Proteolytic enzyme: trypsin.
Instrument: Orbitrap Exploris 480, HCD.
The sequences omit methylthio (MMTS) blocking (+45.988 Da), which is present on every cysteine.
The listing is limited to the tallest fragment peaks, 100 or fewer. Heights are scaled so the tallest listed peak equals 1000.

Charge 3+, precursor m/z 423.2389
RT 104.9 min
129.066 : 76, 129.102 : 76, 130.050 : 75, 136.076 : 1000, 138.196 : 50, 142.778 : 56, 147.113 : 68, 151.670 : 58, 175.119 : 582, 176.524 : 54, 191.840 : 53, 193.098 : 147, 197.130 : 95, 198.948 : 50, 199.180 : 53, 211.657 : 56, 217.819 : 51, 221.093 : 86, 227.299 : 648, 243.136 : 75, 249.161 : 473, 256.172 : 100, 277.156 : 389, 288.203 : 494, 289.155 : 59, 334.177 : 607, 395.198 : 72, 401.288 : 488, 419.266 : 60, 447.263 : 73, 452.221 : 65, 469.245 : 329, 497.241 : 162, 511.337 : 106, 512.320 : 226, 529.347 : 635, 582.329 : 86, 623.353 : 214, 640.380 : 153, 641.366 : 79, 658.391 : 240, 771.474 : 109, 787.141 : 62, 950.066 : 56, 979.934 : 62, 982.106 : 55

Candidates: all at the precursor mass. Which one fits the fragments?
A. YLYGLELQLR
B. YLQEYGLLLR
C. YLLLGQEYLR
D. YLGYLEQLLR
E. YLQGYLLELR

Choice D, YLGYLEQLLR. Series b and y, matched ions: 7 for A, 4 for B, 3 for C, 9 for D and 3 for E.

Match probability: 99%
Annotation:
imm Y 136.076
y4 529.347
b3 334.177
y1 175.119
y2 288.203
y3 401.288
a2 249.161
b2 277.156
a4 469.245
y5 658.391
y4-NH3 512.320
b4 497.241
y5-H2O 640.380
GY-CO internal 193.098
y6 771.474
y4-H2O 511.337
GY internal 221.093
y5-NH3 641.366
LE internal 243.136
LGYL internal 447.263